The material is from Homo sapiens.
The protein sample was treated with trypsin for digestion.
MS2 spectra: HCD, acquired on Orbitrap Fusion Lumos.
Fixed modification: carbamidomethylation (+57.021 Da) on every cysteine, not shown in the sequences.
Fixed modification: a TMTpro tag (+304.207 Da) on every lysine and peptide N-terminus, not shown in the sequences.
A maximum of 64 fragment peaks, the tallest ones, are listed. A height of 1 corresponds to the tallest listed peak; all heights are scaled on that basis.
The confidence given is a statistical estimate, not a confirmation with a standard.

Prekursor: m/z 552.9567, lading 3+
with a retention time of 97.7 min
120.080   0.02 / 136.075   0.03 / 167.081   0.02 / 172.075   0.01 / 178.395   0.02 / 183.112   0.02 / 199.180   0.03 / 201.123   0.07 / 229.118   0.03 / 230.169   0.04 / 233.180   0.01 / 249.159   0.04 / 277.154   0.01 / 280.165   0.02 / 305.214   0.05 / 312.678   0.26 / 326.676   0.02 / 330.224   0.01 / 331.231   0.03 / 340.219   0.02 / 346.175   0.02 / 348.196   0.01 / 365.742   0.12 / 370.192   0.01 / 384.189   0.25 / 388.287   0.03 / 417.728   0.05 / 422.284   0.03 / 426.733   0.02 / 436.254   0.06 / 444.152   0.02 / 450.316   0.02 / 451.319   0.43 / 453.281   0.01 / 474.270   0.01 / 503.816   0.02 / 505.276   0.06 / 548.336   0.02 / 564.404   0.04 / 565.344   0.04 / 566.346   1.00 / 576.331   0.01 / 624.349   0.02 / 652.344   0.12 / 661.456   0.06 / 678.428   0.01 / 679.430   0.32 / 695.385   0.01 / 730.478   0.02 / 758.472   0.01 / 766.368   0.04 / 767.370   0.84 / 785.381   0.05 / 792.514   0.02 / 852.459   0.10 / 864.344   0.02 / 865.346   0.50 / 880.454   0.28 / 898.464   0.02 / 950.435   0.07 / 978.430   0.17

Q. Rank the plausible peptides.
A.
1. MS[Phospho]FDIIDK | 0.99

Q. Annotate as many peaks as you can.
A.
| m/z | ion |
|---|---|
| 451.319 | y1 |
| 566.346 | y2 |
| 679.430 | y3 |
| 340.219 | y3(2+) |
| 792.514 | y4 |
| 436.254 | b1 |
| 865.346 | b4 |
| 978.430 | b5 |
| 548.336 | y2-H2O |
| 505.276 | b2-H3PO4 |
| 652.344 | b3-H3PO4 |
| 767.370 | b4-H3PO4 |
| 880.454 | b5-H3PO4 |
| 950.435 | a5 |
| 201.123 | DI-CO internal |
| 229.118 | DI internal |
| 120.080 | imm. F |
| 305.214 | whole tag |

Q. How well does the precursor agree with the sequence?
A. Referenced to the computed m/z of 552.9570, the error is -0.5 ppm.

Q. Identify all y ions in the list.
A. y1, y2, y3 and y4.

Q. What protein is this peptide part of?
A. SURP and G-patch domain-containing protein 2 (SUGP2, Q8IX01), residues 314 to 321.

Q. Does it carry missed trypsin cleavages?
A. No, none.